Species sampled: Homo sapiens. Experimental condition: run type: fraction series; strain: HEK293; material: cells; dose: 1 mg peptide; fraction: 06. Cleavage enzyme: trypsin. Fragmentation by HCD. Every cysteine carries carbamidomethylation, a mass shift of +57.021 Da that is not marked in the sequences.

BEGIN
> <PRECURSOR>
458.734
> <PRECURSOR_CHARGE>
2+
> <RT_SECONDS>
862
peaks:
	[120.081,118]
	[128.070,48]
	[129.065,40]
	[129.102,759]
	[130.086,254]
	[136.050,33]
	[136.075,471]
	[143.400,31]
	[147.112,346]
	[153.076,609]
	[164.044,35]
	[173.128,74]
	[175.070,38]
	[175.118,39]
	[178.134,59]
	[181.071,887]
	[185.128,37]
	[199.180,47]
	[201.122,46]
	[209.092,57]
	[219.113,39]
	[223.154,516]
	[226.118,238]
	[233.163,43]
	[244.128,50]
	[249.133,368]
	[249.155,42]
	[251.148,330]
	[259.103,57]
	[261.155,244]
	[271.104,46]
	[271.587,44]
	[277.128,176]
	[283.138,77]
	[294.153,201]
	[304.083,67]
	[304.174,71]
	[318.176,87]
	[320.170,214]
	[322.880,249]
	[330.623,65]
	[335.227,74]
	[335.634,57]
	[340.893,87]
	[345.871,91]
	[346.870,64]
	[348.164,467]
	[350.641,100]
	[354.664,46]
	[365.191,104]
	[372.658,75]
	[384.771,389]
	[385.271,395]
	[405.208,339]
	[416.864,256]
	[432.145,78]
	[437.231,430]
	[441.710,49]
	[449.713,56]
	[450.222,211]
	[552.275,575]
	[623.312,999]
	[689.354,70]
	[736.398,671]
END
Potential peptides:
1. [Carbamyl]-HIAFSGNK (prob. 0.99)
Mods: carbamylation on the N-terminus
Molecular formula: C40H61N13O12
Theoretical neutral mass: 915.4563 Da
Matched intensity: 51%
Cleavages seen: 7 of 7
From protein: Large ribosomal subunit protein uL13m (MRPL13, Q9BYD1)
Location: 64-71
Precursor neutral mass: 915.453 Da
Ions assigned: 120.08 [Imm-F], 129.10 [y1-H2O], 130.09 [y1-NH3], 147.11 [y1], 153.08 [a1], 181.07 [b1], 185.13 [internal IA], 219.11 [internal AF], 244.13 [y2-NH3], 259.10 [internal SGN], 261.16 [y2], 294.15 [b2], 318.18 [y3], 365.19 [b3], 405.21 [y4], 450.22 [precursor-NH3²⁺], 552.28 [y5], 623.31 [y6], 736.40 [y7]